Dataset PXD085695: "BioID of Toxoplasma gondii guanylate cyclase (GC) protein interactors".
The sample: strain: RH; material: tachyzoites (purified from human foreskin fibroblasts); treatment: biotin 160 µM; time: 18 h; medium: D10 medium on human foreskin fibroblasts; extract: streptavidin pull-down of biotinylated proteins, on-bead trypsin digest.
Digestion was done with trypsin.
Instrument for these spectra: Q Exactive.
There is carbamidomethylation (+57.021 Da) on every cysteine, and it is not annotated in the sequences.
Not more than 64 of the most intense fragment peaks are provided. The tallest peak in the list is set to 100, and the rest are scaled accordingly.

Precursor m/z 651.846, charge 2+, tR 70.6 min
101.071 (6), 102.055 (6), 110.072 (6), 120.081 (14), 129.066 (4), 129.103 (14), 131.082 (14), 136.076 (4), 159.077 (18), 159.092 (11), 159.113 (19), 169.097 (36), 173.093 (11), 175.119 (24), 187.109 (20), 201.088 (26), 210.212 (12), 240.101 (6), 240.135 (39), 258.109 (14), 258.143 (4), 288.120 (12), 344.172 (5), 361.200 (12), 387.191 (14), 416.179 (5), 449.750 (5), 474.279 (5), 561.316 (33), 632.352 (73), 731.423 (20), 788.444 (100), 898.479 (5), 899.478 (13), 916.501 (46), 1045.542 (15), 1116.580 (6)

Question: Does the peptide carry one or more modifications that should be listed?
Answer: Nope.

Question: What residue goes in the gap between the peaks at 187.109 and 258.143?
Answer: The gap comes to 71.034. The residue that fits is alanine (A), residue mass 71.037.

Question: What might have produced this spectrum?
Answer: VSAEQGVASLWR, secure

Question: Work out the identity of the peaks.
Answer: 101.071: Q immonium; 102.055: E immonium; 131.082: SA-CO internal; 159.077: SA internal; 159.092: W immonium; 159.113: a2; 169.097: b2-H2O; 173.093: AE-CO internal; 175.119: y1; 187.109: b2; 201.088: AE internal; 240.101: EQ-H2O internal; 240.135: b3-H2O; 258.109: EQ internal; 258.143: b3; 288.120: SAE internal; 344.172: y2-NH3; 361.200: y2; 387.191: b4; 416.179: SAEQ internal; 449.750: y8-H2O^2+; 474.279: y3; 561.316: y4; 632.352: y5; 731.423: y6; 788.444: y7; 899.478: y8-NH3; 916.501: y8; 1045.542: y9; 1116.580: y10

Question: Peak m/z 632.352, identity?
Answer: The signal at m/z 632.352 is annotated y5: the last 5 residues (ASLWR), charge 1+.

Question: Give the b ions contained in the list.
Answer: b2, b3 and b4.

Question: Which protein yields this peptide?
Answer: ADP/ATP translocase (BN1205_001930, B9PRA8), residues 79 to 90.